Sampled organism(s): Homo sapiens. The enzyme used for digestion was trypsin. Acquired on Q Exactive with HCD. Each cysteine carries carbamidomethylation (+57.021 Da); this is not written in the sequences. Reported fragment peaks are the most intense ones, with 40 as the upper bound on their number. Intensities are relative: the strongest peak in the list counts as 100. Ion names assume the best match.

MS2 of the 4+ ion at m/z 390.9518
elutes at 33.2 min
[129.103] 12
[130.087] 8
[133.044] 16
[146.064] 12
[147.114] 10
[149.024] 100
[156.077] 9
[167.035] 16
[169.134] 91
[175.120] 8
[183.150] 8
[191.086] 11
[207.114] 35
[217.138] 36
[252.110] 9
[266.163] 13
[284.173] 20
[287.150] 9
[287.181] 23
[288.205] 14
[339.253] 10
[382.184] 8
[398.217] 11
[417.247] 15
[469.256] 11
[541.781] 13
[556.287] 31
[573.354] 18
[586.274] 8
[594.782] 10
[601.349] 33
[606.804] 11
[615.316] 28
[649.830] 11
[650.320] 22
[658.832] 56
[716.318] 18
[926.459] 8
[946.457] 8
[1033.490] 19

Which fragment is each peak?
658.832 = y11++ | 217.138 = a2 | 556.287 = y5 | 615.316 = y10++ | 650.320 = y11-NH3++ | 284.173 = y2 | 716.318 = y6 | 133.044 = C(cam) immonium | 541.781 = y9++ | 266.163 = y2-H2O | 129.103 = y1-H2O | 649.830 = y11-H2O++ | 398.217 = y3 | 469.256 = y4 | 606.804 = y10-NH3++ | 147.114 = y1 | 926.459 = y8 | 130.087 = y1-NH3

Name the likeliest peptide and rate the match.
LMSFRPICSANHK
Probability correct: 99%

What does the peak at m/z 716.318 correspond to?
m/z 716.318, ion y6, the last 6 residues (CSANHK), charge 1+.

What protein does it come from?
Beta-crystallin A3 (CRYBA1, P05813), residues 110 to 122.